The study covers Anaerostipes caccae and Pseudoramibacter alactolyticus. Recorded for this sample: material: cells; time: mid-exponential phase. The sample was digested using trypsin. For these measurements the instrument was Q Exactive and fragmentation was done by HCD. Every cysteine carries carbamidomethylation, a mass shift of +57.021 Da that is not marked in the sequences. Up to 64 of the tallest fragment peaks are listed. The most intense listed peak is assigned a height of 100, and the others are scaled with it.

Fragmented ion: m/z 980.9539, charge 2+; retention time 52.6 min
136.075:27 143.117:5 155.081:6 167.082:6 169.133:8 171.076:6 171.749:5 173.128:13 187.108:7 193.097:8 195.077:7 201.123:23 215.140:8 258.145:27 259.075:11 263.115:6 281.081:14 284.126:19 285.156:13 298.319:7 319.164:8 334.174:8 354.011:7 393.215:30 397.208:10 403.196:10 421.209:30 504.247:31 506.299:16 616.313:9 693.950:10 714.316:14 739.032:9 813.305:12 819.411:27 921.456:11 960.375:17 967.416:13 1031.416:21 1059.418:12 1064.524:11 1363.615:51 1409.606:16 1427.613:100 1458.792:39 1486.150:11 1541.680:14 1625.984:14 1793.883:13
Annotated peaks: 813.31 y7 | 960.38 y8 +F | 1031.42 y9 +A | 1427.61 y13 | 714.32 y13^2 | 201.12 b2 +SL | 258.15 b3 +G | 421.21 b4 +Y | 187.11 y2-NH3 | 967.42 y9-CH4SO | 1363.62 y13-CH4SO | 1409.61 y13-H2O | 403.20 b4-H2O | 173.13 a2 | 393.22 a4 | 284.13 int. PGE | 334.17 int. LGY | 397.21 int. LPGE | 136.08 imm(Y)
Best candidate: SLGYLPGEIAFMDDM[+15.9949]TGK
Match probability: 55%
Also possible: SLGYLPGEIAFM[+15.9949]DDMTGK (35%)
Localization is not certain.
Protein: ABC transporter, ATP-binding protein (ANACAC_03753, B0MJE1) | Taxon: Anaerostipes caccae | Precursor neutral mass: 1959.893 Da